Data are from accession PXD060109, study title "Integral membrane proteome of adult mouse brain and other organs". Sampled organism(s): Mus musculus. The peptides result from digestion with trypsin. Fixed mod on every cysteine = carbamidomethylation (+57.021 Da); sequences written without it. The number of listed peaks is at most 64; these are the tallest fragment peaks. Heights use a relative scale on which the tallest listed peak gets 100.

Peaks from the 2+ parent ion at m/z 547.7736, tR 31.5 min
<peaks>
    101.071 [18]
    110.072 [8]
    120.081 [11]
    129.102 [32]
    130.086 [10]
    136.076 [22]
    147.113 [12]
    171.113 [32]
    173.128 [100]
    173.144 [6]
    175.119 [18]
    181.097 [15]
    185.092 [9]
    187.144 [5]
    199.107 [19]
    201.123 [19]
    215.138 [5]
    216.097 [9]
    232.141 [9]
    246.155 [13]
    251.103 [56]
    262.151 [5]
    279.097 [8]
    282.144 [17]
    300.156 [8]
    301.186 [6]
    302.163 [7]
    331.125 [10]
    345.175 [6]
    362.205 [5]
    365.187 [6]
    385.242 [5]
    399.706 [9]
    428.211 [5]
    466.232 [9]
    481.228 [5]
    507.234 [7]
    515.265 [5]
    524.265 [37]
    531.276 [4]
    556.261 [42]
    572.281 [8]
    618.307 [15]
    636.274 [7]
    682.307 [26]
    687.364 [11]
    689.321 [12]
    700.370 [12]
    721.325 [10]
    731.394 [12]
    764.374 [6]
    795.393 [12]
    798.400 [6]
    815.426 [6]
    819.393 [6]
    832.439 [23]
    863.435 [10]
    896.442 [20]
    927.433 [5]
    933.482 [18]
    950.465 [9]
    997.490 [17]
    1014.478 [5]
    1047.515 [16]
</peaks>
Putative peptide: PTTLSETM[Oxidation]AK, probability 99%
Modified residues: oxidation on M8
Precursor error: +0.1 ppm
Share of listed intensity explained: 35%
Backbone bonds with an ion: 7 of 9
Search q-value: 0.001
Source protein: UDP-glucuronosyltransferase (Ugt2b34, Q8K154)
Protein positions: 246-255
Protein's organism: Mus musculus
Measured neutral mass: 1093.533 Da
Peak identities: 147.11 = y1, 365.19 = y3, 466.23 = y4, 682.31 = y6, 795.39 = y7, 896.44 = y8, 997.49 = y9, 199.11 = b2, 300.16 = b3, 129.10 = y1-H2O, 130.09 = y1-NH3, 201.12 = y2-NH3, 301.19 = y3-CH4SO, 531.28 = y5-CH4SO, 618.31 = y6-CH4SO, 731.39 = y7-CH4SO, 832.44 = y8-CH4SO, 181.10 = b2-H2O, 282.14 = b3-H2O, 171.11 = a2